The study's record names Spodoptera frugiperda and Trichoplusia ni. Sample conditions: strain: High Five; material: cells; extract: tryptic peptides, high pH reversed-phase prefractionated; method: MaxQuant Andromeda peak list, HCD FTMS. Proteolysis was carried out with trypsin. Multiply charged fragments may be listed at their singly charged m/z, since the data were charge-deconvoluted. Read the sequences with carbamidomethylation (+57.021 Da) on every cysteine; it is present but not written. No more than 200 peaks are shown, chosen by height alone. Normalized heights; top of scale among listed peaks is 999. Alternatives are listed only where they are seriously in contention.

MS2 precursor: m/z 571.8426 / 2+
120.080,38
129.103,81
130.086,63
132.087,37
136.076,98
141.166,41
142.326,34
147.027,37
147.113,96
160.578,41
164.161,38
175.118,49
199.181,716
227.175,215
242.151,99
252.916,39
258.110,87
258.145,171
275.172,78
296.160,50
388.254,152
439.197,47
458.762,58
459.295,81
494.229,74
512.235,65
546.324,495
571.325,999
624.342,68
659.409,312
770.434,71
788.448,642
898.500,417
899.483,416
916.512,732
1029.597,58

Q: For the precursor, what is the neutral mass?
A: 1141.671 Da, obtained as 2 × (m/z − 1.00728).

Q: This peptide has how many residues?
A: It has 10 residues.

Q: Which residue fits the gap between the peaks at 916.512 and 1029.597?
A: The distance between the peaks is 113.085, which fits the residue mass of leucine or isoleucine (L/I), 113.084.

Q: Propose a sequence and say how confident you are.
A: LLQELSALQK
Certainty: 99%

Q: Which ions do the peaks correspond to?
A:
129.103 → y1-H2O
130.086 → y1-NH3
147.113 → y1
199.181 → a2
227.175 → b2
242.151 → internal LQ
258.110 → internal QE
258.145 → y2-NH3
275.172 → y2
388.254 → y3
458.762 → y8++
459.295 → y4
546.324 → y5
659.409 → y6
770.434 → y7-H2O
788.448 → y7
898.500 → y8-H2O
899.483 → y8-NH3
916.512 → y8
1029.597 → y9

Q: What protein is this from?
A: Beclin-1-like protein (LOC118276884, A0A2H1W9H3, Spodoptera frugiperda), residues 169 to 178; the same sequence is also encoded elsewhere (other genes: 1).

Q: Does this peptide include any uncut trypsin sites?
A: No, none.

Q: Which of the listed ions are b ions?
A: b2.

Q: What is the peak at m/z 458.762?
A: The identity of the m/z 458.762 peak is y8++: the last 8 residues (QELSALQK), charge 2+.